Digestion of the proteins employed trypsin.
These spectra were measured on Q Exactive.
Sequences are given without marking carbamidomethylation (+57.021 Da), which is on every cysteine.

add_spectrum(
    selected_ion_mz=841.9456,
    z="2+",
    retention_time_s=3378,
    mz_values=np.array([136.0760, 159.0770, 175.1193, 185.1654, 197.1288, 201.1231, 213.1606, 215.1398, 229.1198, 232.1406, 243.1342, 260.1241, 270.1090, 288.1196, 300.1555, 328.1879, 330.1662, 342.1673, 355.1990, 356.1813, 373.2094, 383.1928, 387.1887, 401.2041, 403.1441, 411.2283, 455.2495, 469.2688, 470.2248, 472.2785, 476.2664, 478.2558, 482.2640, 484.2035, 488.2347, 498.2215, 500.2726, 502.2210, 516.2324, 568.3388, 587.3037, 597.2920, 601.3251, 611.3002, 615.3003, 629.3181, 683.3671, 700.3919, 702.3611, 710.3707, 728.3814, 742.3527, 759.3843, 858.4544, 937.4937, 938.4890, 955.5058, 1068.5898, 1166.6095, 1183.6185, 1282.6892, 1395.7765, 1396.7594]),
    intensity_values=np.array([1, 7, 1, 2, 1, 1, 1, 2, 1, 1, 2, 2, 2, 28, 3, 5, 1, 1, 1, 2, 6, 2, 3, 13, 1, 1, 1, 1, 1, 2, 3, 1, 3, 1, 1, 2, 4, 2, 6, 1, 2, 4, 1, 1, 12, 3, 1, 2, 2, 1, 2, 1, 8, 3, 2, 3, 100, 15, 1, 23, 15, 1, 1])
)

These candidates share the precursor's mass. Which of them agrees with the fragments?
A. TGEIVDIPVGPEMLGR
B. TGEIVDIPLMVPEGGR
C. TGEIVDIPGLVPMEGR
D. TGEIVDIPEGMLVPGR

A, i.e. TGEIVDIPVGPEMLGR. In terms of matched b and y ions, the counts are 18 for A, 15 for B, 15 for C and 15 for D.

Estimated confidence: 99%
Fragment matches:
* 955.51 = y9
* 288.12 = b3
* 1183.62 = y11
* 1282.69 = y12
* 1068.59 = y10
* 401.20 = b4
* 615.30 = b6
* 759.38 = y7
* 159.08 = b2
* 373.21 = a4
* 328.19 = int(IVD)
* 500.27 = b5
* 597.29 = b6-H2O
* 476.27 = y4
* 858.45 = y8
* 300.16 = int(GEI)
* 482.26 = b5-H2O
* 702.36 = y6
* 243.13 = int(EI)
* 937.49 = y9-H2O
* 383.19 = b4-H2O
* 472.28 = a5
* 728.38 = b7
* 700.39 = a7
* 260.12 = a3
* 270.11 = b3-H2O
* 185.17 = int(IV-CO)
* 215.14 = int(EI-CO)
* 587.30 = y5-H2O
* 710.37 = b7-H2O
* 197.13 = int(PV)
* 175.12 = y1
* 478.26 = y9++
* 213.16 = int(IV)
* 1395.78 = y13
* 229.12 = int(DI)
* 232.14 = y2
* 201.12 = int(DI-CO)
* 742.35 = y7-NH3